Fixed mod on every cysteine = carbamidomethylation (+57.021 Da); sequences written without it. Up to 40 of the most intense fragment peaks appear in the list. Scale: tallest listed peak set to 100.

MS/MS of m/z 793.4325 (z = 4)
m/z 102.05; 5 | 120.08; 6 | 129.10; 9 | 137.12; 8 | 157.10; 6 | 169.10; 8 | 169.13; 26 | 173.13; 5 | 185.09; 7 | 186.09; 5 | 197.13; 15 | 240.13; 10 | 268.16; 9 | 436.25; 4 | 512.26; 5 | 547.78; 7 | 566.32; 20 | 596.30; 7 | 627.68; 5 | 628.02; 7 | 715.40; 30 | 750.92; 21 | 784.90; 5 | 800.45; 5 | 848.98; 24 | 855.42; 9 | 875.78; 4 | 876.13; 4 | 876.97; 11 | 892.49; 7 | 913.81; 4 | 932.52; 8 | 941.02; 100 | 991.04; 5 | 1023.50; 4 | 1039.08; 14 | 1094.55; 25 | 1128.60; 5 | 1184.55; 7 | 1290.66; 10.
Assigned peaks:
- 102.05: imm(E)
- 129.10: y1-H2O
- 157.10: int PS-CO
- 169.10: int PA
- 169.13: int PV-CO
- 185.09: int PS
- 186.09: b2
- 197.13: int PV
- 240.13: int PAA
- 268.16: int VPA
- 436.25: int PVPAA
- 512.26: b10²⁺
- 547.78: b11²⁺
- 566.32: y17³⁺
- 596.30: b12²⁺
- 627.68: y19³⁺
- 628.02: y19³⁺ iso1
- 715.40: y14²⁺
- 750.92: y15²⁺
- 800.45: y16²⁺
- 848.98: y17²⁺
- 855.42: b8
- 892.49: y18²⁺
- 932.52: y19-NH3²⁺
- 941.02: y19²⁺
- 1023.50: b10
- 1039.08: y21²⁺
- 1094.55: b11
- 1290.66: b13
Ranked matches:
1. GQSEEKPVPAAPVPSPVAPAPVPSRRNPPGGK (good, 90%)
Mods: none
Elemental formula: C140H228N42O42
Calculated mass: 3169.6996 Da
Mass error: +0.4 ppm
Matched intensity: 87%
Bonds covered: 11 of 31
Stretches of unproven order: G1-Q2, S3-V8, P9-A10, P19-K32

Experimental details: organism=Homo sapiens. Sample conditions: material: cell lysate; method: SILAC, Q Exactive; silac pair: MCF-10A vs MCF-7. The fragments were produced by HCD.